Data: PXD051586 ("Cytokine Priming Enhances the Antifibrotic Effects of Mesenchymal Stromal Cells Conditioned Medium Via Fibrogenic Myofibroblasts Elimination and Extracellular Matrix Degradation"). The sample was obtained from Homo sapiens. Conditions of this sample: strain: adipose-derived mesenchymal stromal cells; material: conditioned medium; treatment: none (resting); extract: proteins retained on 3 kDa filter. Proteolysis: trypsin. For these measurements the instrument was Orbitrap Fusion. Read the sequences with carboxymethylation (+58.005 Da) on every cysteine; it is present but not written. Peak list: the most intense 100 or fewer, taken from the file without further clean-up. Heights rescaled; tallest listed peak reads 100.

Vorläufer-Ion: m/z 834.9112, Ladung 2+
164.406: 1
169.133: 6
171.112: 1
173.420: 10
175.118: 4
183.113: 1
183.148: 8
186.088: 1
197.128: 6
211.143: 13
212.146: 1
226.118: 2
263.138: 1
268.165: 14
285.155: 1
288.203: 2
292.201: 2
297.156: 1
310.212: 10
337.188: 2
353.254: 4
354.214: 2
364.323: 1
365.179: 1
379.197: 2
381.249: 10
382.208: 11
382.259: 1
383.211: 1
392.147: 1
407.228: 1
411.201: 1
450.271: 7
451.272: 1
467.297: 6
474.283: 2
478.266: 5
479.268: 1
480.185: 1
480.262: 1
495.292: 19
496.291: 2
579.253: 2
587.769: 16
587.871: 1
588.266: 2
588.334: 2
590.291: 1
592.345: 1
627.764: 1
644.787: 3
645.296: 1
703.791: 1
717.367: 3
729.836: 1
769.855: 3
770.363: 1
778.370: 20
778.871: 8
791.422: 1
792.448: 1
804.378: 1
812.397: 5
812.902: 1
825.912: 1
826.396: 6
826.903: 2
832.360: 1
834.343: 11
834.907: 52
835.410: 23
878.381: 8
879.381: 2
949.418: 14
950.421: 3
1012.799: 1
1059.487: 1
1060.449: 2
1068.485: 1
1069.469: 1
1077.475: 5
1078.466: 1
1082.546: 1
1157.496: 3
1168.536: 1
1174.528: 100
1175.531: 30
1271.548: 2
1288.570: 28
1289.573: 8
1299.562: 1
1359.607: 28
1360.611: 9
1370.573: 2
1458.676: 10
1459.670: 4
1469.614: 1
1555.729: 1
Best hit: LPVANPQACENWLR, 0.99
PTMs: only the fixed ones; Elemental formula: C73H113N21O22S; Precursor mass error: -0.7 ppm; Intensity explained: 88%; Cleavages seen: 12 of 13; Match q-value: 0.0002; Measured neutral mass: 1667.808 Da
Interpreted peaks: internal PV-CO 169.133, internal VA 171.112, y1 175.118, a2 183.148, internal AN 186.088, internal PV 197.128, b2 211.143, b2 iso1 212.146, internal PQ 226.118, internal PVA 268.165, internal VAN 285.155, y2 288.203, b3-H2O 292.201, internal PQA 297.156, b3 310.212, a4 353.254, b4 381.249, internal PVAN 382.208, internal PVAN iso1 383.211, internal ANPQ 411.201, a5 467.297, y3 474.283, b5-NH3 478.266, b5-NH3 iso1 479.268, b5 495.292, b5 iso1 496.291, y9-NH3 2+ 579.253, y9 2+ 587.769, y9 2+ iso1 588.266, b6 592.345, y10 2+ 644.787, y5 717.367, y12 2+ 729.836, y13-NH3 2+ 769.855, y13-NH3 2+ iso1 770.363, y13 2+ 778.370, y13 2+ iso1 778.871, precursor-H2O 2+ 825.912, precursor-NH3 2+ 826.396, precursor-NH3 2+ iso1 826.903, precursor 2+ 834.907, precursor 2+ iso1 835.410, y6 878.381, y6 iso1 879.381, y7 949.418, y7 iso1 950.421, y8-NH3 1060.449, y8 1077.475, y9-NH3 1157.496, y9 1174.528, y9 iso1 1175.531, y10-NH3 1271.548, y10 1288.570, y10 iso1 1289.573, y11 1359.607, y11 iso1 1360.611, y12 1458.676, y12 iso1 1459.670, y13 1555.729